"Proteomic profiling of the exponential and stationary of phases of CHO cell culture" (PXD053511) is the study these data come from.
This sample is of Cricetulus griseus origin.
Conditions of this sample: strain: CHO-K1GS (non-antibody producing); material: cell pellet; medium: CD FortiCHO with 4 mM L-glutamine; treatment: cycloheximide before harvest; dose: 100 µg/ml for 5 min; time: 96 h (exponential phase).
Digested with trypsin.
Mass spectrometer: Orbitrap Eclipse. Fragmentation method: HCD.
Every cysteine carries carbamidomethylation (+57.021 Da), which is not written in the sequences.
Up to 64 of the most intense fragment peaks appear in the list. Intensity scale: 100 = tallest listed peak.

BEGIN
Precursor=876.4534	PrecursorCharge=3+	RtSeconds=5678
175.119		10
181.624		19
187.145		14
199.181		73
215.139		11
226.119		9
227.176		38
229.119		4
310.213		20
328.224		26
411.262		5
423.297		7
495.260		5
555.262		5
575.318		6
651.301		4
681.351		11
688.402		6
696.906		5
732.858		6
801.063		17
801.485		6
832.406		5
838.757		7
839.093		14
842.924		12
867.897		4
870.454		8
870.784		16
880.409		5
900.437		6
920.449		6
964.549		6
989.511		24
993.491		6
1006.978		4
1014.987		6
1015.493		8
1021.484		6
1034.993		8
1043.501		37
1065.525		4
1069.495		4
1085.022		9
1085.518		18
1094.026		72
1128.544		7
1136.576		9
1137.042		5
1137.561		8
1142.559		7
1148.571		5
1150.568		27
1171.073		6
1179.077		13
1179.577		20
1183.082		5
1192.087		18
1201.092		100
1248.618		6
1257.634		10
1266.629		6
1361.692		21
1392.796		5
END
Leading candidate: IITITGTQDQIQNAQYLLQNSVK with a calcium ion in place of two protons (+37.947 Da); the site is not settled (0.90)
Observed mass: 2626.338 Da
Matched peaks: y5 = 575.318 | y6 +L = 688.402 | y7 +L = 801.485 | y8 +Y = 964.549 | y15++ = 900.437 | y17++ +TQ = 1014.987 | y18++ +G = 1043.501 | y19++ +T = 1094.026 | y20++ +I = 1150.568 | y21++ +T = 1201.092 | y21+++ = 801.063 | y22++ +I = 1257.634 | y22+++ = 838.757 | b2 +II = 227.176 | b3 +T = 328.224 | y18-NH3++ = 1034.993 | y19-H2O++ = 1085.022 | y19-NH3++ = 1085.518 | y21-H2O++ = 1192.087 | y22-H2O++ = 1248.618 | b3-H2O = 310.213 | b4-H2O = 423.297 | a2 = 199.181 | prec-H2O+++ = 870.454 | prec-NH3+++ = 870.784 | internal IT-CO = 187.145 | internal IT = 215.139 | y22+++ 13C = 839.093 | y17++ 13C = 1015.493